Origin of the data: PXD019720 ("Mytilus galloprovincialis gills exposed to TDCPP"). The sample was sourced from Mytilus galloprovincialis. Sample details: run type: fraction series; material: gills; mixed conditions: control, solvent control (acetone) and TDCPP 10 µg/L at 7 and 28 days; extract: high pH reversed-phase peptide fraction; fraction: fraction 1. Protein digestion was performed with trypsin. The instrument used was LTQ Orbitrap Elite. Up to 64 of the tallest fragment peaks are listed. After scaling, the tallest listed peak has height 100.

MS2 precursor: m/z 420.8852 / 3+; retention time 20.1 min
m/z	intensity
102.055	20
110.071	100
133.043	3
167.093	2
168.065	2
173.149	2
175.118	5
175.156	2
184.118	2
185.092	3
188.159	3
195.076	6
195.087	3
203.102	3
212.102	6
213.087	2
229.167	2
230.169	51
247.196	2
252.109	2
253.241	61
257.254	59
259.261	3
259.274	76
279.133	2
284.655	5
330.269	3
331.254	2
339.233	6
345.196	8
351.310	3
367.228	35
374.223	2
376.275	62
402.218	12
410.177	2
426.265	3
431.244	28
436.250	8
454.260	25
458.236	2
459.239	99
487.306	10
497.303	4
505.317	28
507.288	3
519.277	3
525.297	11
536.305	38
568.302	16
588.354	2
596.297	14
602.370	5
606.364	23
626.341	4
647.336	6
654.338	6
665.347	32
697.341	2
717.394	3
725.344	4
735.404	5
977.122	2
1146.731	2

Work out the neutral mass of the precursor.
By the relation M = (m/z − 1.00728) × 3, M is 1259.634 Da.

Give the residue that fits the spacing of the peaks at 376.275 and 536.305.
Difference 160.030, in line with cysteine (C) with carbamidomethylation (residue mass 160.031).

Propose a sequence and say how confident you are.
(+229.16)-DGGHEC(+57.02)K(+229.16) (98%)

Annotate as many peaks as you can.
102.055	imm. E
110.071	imm. H
133.043	imm. C(cam)
167.093	int GH-CO
195.087	int GH
230.169	intact tag
252.109	int GGH
345.196	b1
374.223	a2
376.275	y1
402.218	b2
431.244	a3
459.239	b3
519.277	y2-NH3
536.305	y2
568.302	a4
596.297	b4
647.336	y3-H2O
665.347	y3
697.341	a5
725.344	b5

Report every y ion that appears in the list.
y1, y2 and y3.

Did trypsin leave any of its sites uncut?
The peptide contains none.

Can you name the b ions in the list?
b1, b2, b3, b4 and b5.

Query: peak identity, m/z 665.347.
m/z 665.347 = y3; the last 3 residues (ECK), charge 1+.